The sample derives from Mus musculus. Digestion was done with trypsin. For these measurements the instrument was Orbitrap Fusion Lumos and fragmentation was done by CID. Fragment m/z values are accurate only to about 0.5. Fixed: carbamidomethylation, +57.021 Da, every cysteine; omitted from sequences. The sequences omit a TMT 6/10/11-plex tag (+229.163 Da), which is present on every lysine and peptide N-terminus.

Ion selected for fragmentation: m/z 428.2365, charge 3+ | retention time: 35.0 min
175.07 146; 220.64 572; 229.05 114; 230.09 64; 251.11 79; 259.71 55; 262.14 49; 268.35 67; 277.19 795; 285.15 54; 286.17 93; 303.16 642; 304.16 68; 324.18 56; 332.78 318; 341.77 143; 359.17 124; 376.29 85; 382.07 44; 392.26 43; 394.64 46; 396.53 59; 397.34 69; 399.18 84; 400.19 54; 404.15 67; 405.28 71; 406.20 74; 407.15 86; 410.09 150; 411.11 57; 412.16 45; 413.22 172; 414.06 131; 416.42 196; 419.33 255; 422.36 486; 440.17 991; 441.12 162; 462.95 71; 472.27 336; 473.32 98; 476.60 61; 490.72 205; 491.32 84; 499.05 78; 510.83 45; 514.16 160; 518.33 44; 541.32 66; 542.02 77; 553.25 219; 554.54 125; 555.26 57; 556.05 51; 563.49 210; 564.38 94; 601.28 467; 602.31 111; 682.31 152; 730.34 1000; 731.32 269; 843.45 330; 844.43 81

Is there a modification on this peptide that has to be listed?
No, there is none to report.

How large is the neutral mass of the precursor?
1281.688 Da [(m/z − 1.00728) × 3].

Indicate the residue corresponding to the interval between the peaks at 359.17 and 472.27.
Observed 113.10, residue mass 113.08, matched to leucine or isoleucine (L/I).

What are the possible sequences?
EIEELHQR, very strong

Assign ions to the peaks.
175.07 -> y1, 303.16 -> y2, 440.17 -> y3, 220.64 -> y3++, 553.25 -> y4, 277.19 -> y4++, 682.31 -> y5, 341.77 -> y5++, 406.20 -> y6++, 462.95 -> y7++, 359.17 -> b1, 472.27 -> b2, 601.28 -> b3, 730.34 -> b4, 843.45 -> b5, 490.72 -> b6++, 285.15 -> y2-H2O, 286.17 -> y2-NH3, 332.78 -> y5-H2O++, 413.22 -> b5-H2O++, 441.12 -> y3 isotope, 473.32 -> b2 isotope, 602.31 -> b3 isotope, 731.32 -> b4 isotope, 844.43 -> b5 isotope

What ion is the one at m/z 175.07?
The ion at m/z 175.07 is y1, corresponding to the last residue (R), charge 1+.